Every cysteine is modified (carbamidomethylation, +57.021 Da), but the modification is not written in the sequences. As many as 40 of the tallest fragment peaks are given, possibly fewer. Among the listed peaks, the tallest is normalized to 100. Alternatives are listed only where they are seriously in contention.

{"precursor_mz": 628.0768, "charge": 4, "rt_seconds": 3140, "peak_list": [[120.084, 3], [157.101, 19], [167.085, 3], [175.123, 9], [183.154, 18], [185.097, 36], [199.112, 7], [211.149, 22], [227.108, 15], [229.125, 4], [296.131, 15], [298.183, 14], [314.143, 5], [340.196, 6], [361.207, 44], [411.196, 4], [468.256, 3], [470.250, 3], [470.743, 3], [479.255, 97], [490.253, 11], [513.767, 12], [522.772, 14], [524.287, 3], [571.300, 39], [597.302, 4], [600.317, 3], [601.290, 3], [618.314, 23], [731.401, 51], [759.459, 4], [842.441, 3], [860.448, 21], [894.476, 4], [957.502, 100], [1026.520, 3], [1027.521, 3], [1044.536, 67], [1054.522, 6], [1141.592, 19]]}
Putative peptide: [+42.0106]-KLENSKNGTAGLIPSPELQEWR (0.45) / WYMVTIVHIYNRWKNSELR picked at isotope +1 (0.20)
Different peptides fit this precursor.
Observed mass: 2508.278 Da
Annotation under the best match:
1026.520	y8-H2O
1027.521	y8-H2O isotope

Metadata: Organism of origin: Homo sapiens. Fragmentation was done with HCD.